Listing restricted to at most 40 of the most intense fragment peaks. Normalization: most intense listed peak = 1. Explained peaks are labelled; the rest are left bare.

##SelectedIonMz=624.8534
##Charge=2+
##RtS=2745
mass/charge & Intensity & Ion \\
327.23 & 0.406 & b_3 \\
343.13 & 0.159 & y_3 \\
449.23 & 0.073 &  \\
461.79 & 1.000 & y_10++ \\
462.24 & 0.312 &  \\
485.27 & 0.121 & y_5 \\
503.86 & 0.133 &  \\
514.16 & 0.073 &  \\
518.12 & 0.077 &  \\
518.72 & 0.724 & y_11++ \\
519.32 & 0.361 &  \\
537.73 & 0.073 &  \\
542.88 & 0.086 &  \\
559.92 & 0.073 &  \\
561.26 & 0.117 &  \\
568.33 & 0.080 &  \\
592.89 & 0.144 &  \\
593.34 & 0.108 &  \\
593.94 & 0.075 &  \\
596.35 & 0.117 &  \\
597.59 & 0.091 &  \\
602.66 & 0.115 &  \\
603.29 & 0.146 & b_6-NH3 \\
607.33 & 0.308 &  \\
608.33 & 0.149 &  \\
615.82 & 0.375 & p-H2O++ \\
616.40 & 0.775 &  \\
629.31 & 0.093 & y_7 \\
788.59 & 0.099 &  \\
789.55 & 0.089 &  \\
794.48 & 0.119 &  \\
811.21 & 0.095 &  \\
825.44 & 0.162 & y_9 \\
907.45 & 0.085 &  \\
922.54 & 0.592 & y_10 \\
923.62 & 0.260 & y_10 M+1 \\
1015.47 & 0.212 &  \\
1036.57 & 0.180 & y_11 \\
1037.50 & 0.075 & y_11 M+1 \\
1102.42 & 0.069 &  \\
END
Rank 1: VLNPPVGSAAPAR (prob. 99%)
Mods: none
Chemical formula: C55H93N17O16
Calculated mass: 1247.6986 Da
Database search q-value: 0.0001
Order not fixed by the main ion series: V1-L2, P5-V6, G7-S8, P11-R13

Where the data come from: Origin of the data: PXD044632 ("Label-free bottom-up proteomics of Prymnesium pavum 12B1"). Source species: Prymnesium parvum. The sample: strain: 12B1; material: lyophilized cell pellet; extract: tryptic peptides (urea/SDS lysate). Digestion: trypsin. Peptides were fragmented with CID and the spectra were recorded on Orbitrap Fusion. Low-resolution MS/MS; allow 0.5 m/z on fragment masses.